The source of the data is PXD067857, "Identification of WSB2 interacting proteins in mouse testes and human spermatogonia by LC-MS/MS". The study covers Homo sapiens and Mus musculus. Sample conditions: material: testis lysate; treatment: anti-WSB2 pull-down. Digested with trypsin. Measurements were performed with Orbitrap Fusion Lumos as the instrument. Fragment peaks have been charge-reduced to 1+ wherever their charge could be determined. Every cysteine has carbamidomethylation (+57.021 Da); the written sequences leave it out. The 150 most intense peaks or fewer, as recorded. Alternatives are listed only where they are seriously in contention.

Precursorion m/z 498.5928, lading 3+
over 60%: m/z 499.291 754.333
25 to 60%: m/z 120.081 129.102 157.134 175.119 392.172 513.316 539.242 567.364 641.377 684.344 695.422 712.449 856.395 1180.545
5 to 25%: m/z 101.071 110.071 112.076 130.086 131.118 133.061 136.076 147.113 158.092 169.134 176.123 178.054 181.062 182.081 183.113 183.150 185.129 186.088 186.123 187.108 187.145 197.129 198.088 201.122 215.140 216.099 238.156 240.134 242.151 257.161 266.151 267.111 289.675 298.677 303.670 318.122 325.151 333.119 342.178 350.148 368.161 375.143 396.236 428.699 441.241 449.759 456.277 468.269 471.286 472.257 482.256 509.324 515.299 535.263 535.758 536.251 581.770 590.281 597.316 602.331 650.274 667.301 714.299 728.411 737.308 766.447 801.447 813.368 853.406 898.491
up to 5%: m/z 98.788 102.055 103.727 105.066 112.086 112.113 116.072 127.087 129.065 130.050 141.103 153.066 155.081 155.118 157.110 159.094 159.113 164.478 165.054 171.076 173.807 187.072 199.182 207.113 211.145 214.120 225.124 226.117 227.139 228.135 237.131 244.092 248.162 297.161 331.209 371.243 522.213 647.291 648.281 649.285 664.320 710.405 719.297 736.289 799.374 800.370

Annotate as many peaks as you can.
175.119: y(1)+, 392.172: y(3)+, 539.242: y(4)+, 667.301: y(5)+, 754.333: y(6)+, 853.406: y(7)+, 513.316: b(4)+, 257.161: b(4)++, 641.377: b(5)+, 157.110: y(1)-H2O+, 158.092: y(1)-NH3+, 318.122: y(2)-NH3+, 375.143: y(3)-NH3+, 522.213: y(4)-NH3+, 650.274: y(5)-NH3+, 737.308: y(6)-NH3+, 101.071: immonium Q, 112.086: immonium R-NH3, 120.081: immonium F, 176.123: y(1)+ M+1

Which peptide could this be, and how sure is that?
- RKLDQVSQFGCR, 99%

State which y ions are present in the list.
y1, y3, y4, y5, y6 and y7.

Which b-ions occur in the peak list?
b4 and b5.